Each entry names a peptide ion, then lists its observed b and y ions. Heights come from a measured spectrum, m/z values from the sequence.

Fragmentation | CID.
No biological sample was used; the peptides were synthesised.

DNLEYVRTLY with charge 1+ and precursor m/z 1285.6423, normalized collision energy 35
396.213 1 y3
472.204 5 b4
552.314 5 y4
635.267 7 b5
651.382 7 y5
734.336 4 b6
814.446 50 y6
890.437 19 b7
943.488 5 y7
991.484 10 b8
1056.572 5 y8
1104.568 9 b9
1170.615 100 y9

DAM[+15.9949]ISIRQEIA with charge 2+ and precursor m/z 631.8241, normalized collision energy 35
187.071 1 b2
203.139 1 y2
332.182 1 y3
334.107 4 b3
365.216 1 y6²⁺
402.208 1 b7²⁺
447.191 4 b4
460.240 1 y4
465.274 1 y8²⁺
466.237 1 b8²⁺
530.758 33 b9²⁺
534.223 3 b5
538.792 5 y9²⁺
574.311 1 y10²⁺
587.300 100 b10²⁺
616.341 8 y5
647.307 1 b6
729.425 3 y6
803.408 3 b7
816.457 9 y7
929.541 3 y8
931.467 3 b8
1060.509 18 b9
1076.577 1 y9
1173.593 1 b10

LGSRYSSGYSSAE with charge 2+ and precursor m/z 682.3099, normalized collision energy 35
219.098 12 y2
258.145 1 b3
306.130 8 y3
376.190 1 b7²⁺
393.162 24 y4
404.701 1 b8²⁺
414.246 6 b4
486.233 5 b9²⁺
529.749 9 b10²⁺
556.225 18 y5
573.265 17 b11²⁺
577.309 24 b5
597.257 4 y11²⁺
608.783 70 b12²⁺
613.246 9 y6
625.768 4 y12²⁺
664.341 53 b6
700.278 10 y7
751.373 17 b7
787.310 6 y8
808.395 13 b8
950.374 4 y9
971.458 100 b9
1058.490 41 b10
1106.475 1 y10
1145.522 33 b11
1193.507 1 y11
1216.559 12 b12
1250.528 1 y12

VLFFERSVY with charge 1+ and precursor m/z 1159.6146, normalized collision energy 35
360.228 6 b3
368.182 1 y3
507.297 13 b4
524.283 63 y4
636.339 11 b5
653.325 8 y5
792.440 100 b6
800.394 11 y6
879.472 64 b7
947.462 17 y7
978.541 61 b8
1060.546 5 y8

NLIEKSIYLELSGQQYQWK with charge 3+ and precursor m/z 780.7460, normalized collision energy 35
228.134 2 b2
231.129 1 y3²⁺
333.192 60 y2
341.218 9 b3
343.198 1 b6²⁺
440.719 4 y6²⁺
461.251 38 y3
469.230 5 y7²⁺
470.261 5 b4
481.271 2 b8²⁺
512.746 16 y8²⁺
569.288 18 y9²⁺
598.356 4 b5
602.335 42 b10²⁺
624.314 88 y4
633.809 6 y10²⁺
658.877 51 b11²⁺
685.388 4 b6
690.351 6 y11²⁺
702.393 60 b12²⁺
730.903 6 b13²⁺
752.373 47 y5
771.883 11 y12²⁺
794.933 5 b14²⁺
798.472 10 b7
828.425 1 y13²⁺
858.962 94 b15²⁺
880.431 29 y6
935.989 5 y15²⁺
937.453 100 y7
940.494 85 b16²⁺
961.535 19 b8
1000.510 14 y16²⁺
1024.485 63 y8
1057.052 29 y17²⁺
1074.619 22 b9
1113.594 1 y18²⁺
1137.569 10 y9
1203.662 32 b10
1266.611 4 y10
1316.746 11 b11
1379.695 1 y11
1403.778 5 b12
1460.800 2 b13
1588.858 1 b14
1716.917 1 b15
1742.875 1 y14
1879.980 1 b16

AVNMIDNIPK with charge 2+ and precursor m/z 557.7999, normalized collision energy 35
171.113 7 b2
244.166 100 y2
285.156 28 b3
350.205 1 y6²⁺
357.250 9 y3
416.196 24 b4
471.293 14 y4
472.747 86 y8²⁺
522.281 6 y9²⁺
529.280 47 b5
586.320 61 y5
644.307 8 b6
699.404 86 y6
758.350 6 b7
830.444 26 y7
871.434 89 b8
944.487 68 y8
968.487 6 b9
1043.555 1 y9

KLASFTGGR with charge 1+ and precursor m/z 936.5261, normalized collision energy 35
289.162 6 y3
313.223 7 b3
390.210 21 y4
400.255 15 b4
537.278 29 y5
547.324 53 b5
624.310 38 y6
648.372 58 b6
695.347 49 y7
705.393 42 b7
762.414 100 b8
808.431 42 y8

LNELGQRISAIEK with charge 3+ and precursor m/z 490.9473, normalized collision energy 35
147.113 1 y1
195.123 1 y3²⁺
228.134 13 b2
274.158 1 y5²⁺
276.155 1 y2
357.177 7 b3
389.239 1 y3
406.225 2 b7²⁺
408.751 3 y7²⁺
460.277 1 y4
462.767 5 b8²⁺
470.261 6 b4
472.780 9 y8²⁺
501.291 53 y9²⁺
506.283 1 b9²⁺
527.282 1 b5
547.309 6 y5
557.833 35 y10²⁺
598.343 1 b11²⁺
622.354 100 y11²⁺
655.341 1 b6
660.393 2 y6
662.865 1 b12²⁺
679.375 52 y12²⁺
811.442 1 b7
816.494 1 y7
924.526 1 b8
1082.595 1 b10
1195.679 1 b11

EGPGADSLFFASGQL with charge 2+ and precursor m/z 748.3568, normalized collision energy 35
260.160 3 y2
284.124 1 b3
317.182 8 y3
341.146 5 b4
404.214 28 y4
412.183 4 b5
475.251 38 y5
527.210 7 b6
614.242 10 b7
622.320 84 y6
727.326 45 b8
769.388 51 y7
874.394 100 b9
882.472 6 y8
969.504 7 y9
1021.463 75 b10
1084.531 7 y10
1092.500 97 b11
1155.568 1 y11
1179.532 34 b12
1212.589 1 y12
1236.553 8 b13
1309.642 1 y13
1364.612 5 b14
1366.664 1 y14